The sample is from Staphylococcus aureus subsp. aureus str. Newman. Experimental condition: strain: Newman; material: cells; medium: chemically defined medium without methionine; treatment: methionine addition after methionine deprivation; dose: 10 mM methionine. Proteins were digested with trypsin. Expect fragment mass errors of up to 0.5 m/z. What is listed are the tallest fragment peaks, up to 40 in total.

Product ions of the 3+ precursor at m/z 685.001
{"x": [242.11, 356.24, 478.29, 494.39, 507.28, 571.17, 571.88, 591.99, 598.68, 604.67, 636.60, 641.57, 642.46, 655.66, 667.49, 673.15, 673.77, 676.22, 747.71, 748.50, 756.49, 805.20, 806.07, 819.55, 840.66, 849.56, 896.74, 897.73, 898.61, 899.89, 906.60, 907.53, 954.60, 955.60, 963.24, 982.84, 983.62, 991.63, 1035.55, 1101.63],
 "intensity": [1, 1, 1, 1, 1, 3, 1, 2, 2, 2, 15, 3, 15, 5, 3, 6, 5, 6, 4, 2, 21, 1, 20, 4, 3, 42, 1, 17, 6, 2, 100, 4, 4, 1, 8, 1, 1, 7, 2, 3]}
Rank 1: AGINSVQELADK(+8)SEADMMK(+8) - 99%
Molecular formula: C71[13C]12H141N19[15N]4O32S2
Cleavages seen: 7 of 18
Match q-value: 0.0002
Protein match: DNA-directed RNA polymerase subunit alpha (rpoA, A6QJ66)
Protein positions: 269-287
Taxon: Staphylococcus aureus
Residues whose order the peaks leave open: Q7-L9, A10-K19
What each peak is: 571.17: y10²⁺; 604.67: y16³⁺; 636.60: y17-H2O³⁺; 642.46: y17³⁺ or a7; 756.49: y13²⁺; 806.07: y14²⁺; 849.56: y15²⁺; 897.73: y16-H2O²⁺ or y16-NH3²⁺; 906.60: y16²⁺; 963.24: y17²⁺; 991.63: y18²⁺